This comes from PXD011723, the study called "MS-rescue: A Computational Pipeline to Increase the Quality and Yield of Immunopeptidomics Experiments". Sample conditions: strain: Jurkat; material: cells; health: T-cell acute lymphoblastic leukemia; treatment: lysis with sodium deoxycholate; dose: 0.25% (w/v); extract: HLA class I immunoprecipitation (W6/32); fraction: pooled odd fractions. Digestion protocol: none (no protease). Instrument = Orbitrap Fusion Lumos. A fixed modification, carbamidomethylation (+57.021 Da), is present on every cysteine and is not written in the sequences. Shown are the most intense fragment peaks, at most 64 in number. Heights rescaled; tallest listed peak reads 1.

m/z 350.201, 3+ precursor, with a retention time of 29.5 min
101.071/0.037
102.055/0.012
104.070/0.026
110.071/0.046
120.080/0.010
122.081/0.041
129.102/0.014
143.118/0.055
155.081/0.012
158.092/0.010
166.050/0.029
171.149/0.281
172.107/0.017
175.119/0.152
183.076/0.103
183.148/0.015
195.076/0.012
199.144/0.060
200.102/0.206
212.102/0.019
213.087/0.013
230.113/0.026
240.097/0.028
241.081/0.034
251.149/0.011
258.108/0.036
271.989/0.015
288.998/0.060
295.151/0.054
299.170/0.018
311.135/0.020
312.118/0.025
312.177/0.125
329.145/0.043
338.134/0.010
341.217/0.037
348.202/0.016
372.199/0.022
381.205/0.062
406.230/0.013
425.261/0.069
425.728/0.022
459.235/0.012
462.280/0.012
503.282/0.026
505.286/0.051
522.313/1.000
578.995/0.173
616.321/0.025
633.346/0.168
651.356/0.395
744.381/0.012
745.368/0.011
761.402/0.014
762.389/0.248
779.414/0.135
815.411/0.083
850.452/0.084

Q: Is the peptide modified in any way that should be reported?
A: No modification to report.

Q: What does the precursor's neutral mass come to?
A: Computed: 1047.581 Da. Method: (m/z − 1.00728) × 3.

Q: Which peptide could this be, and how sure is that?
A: VVAQEPLHR [0.99]

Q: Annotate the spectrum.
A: 101.071 is immonium Q, 102.055 is immonium E, 110.071 is immonium H, 158.092 is y1-NH3, 171.149 is a2, 172.107 is int(AQ-CO), 175.119 is y1, 199.144 is b2, 200.102 is int(AQ), 230.113 is int(QE-CO), 240.097 is int(QE-H2O), 251.149 is int(LH), 258.108 is int(QE), 295.151 is y2-NH3, 299.170 is int(VAQ), 311.135 is int(AQE-H2O), 312.177 is y2, 329.145 is int(AQE), 348.202 is int(PLH), 381.205 is y6-H2O^2+, 425.261 is y3, 425.728 is y7^2+, 505.286 is y4-NH3, 522.313 is y4, 633.346 is y5-H2O, 651.356 is y5, 761.402 is y6-H2O, 762.389 is y6-NH3, 779.414 is y6, 850.452 is y7

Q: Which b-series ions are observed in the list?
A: b2.

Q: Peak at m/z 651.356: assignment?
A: You are looking at y5 at m/z 651.356, which corresponds to the last 5 residues (EPLHR), charge 1+.